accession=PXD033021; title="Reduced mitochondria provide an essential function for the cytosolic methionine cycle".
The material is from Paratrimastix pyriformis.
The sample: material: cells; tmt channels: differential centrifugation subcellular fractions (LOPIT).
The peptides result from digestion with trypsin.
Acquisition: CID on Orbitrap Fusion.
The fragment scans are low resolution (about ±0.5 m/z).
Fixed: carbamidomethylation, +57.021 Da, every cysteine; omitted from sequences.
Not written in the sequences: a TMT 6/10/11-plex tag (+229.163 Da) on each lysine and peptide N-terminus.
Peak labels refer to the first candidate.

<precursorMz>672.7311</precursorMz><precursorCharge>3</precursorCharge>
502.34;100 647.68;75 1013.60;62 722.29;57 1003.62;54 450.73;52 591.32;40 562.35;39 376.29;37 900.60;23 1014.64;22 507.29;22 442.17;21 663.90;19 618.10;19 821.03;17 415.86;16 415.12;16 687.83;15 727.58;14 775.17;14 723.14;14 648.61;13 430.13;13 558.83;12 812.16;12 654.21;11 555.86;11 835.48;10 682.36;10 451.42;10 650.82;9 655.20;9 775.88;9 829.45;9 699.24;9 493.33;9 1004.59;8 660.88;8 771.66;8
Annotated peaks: 376.29 = y1, 450.73 = b6++, 502.34 = y6++, 507.29 = b7++, 555.86 = b8++, 558.83 = y7++, 562.35 = y2, 591.32 = b9++, 647.68 = b10++, 682.36 = b4, 722.29 = y3, 723.14 = y3 M+1, 812.16 = b12-H2O++, 821.03 = b12++, 829.45 = b5, 835.48 = y4, 900.60 = b6, 1003.62 = y6, 1004.59 = y6 M+1, 1013.60 = b7, 1014.64 = b7 M+1
Candidate: LPLEFALPALCWK (0.99)
Explained intensity: 74% | Bonds covered: 9 of 12 | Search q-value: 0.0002 | Neutral mass: 2015.171 Da | Residues the ladder does not order: L1-E4